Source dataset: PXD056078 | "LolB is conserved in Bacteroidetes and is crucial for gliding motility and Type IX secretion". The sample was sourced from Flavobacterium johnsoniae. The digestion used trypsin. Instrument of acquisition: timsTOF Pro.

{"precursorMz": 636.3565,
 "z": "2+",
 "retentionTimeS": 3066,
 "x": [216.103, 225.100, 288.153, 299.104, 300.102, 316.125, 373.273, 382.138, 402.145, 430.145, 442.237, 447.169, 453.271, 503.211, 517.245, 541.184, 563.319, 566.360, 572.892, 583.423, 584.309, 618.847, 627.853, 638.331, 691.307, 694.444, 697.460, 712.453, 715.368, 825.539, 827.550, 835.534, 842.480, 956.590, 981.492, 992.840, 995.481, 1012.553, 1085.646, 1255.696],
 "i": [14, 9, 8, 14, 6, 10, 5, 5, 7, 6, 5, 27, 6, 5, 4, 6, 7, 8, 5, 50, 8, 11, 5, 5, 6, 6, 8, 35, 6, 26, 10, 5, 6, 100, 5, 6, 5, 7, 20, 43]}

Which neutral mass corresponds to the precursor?
It comes to 1270.698 Da, via (m/z − 1.00728) × 2.

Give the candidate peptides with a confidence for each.
WEMIEPIILK
Chance of being right: 99%
Other contenders: -

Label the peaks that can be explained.
956.590,y8
583.423,y5
712.453,y6
447.169,b3
825.539,y7
1085.646,y9
316.125,b2
453.271,int(IEPI)
694.444,y6-H2O
627.853,parent-NH3++

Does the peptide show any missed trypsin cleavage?
It has none.